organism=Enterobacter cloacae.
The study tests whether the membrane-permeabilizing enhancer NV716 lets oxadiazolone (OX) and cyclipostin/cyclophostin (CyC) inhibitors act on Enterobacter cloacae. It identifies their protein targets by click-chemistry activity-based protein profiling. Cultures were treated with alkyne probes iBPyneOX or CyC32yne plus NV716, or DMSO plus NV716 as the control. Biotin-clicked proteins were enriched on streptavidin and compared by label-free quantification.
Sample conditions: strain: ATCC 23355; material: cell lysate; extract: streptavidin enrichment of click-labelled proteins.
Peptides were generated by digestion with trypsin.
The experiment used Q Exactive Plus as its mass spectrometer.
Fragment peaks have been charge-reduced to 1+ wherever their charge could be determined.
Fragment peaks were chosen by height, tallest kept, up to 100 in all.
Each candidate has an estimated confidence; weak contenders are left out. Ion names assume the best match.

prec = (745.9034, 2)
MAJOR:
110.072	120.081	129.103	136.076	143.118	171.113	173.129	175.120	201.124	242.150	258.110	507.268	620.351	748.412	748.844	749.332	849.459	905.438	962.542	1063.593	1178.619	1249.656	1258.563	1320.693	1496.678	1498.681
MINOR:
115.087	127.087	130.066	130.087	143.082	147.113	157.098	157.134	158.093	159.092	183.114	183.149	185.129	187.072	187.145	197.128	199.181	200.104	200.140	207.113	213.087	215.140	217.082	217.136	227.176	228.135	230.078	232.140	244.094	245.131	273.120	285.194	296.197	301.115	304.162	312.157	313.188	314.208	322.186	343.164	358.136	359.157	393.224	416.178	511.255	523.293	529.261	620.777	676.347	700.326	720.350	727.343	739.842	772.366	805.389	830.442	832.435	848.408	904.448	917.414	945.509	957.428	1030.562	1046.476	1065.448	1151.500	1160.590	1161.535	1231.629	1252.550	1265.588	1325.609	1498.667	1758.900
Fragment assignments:
115.087 internal AA-CO
120.081 imm(F)
143.082 internal AA
143.118 a2
157.134 internal IA-CO
158.093 y1-NH3
171.113 b2
175.120 y1
185.129 internal IA
187.072 internal AD
187.145 internal TL-CO
197.128 internal TL-H2O
200.140 internal LN-CO
215.140 internal TL
217.082 internal DT
228.135 internal LN
242.150 b3
258.110 internal AAD
285.194 a4
313.188 b4
322.186 y2
359.157 internal AADT
393.224 y3
507.268 y4
511.255 b6-H2O
523.293 y9-H2O²⁺
529.261 b6
620.351 y5
748.412 y6
832.435 y7-NH3
849.459 y7
945.509 y8-NH3
962.542 y8
1063.593 y9
1178.619 y10
1249.656 y11
1320.693 y12
Proposed peptide: GIAADTLTQLNAFR
Reliability: 0.99
Mods: none; Elemental formula: C65H107N19O21; Mass error: +2.2 ppm; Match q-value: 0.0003; Order not fixed by the main ion series: G1-I2